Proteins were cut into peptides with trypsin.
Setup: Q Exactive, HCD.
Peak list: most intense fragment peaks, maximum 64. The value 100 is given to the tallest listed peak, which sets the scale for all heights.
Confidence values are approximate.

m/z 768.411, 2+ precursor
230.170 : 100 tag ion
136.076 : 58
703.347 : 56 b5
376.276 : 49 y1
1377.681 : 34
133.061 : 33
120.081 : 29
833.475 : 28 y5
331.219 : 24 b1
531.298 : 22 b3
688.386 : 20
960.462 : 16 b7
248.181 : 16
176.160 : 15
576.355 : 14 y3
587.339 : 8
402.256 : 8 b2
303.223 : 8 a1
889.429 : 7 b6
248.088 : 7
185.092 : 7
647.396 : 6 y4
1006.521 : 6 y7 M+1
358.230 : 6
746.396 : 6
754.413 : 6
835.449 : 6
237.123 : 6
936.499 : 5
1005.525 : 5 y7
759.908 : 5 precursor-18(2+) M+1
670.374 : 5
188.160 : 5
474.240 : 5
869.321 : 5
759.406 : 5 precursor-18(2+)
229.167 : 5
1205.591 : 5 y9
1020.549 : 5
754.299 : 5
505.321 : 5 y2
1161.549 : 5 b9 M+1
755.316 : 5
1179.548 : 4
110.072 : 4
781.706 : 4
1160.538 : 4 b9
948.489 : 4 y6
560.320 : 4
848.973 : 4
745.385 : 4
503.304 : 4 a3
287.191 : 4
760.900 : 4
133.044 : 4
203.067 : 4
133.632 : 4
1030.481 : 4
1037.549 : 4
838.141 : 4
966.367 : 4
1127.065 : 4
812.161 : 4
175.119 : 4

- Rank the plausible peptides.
  [TMT6plex]-TAEGDWAAEK[TMT6plex]
Posterior probability: 99%

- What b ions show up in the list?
  b1, b2, b3, b5, b6, b7 and b9.

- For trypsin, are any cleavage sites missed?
  Missed cleavages: none.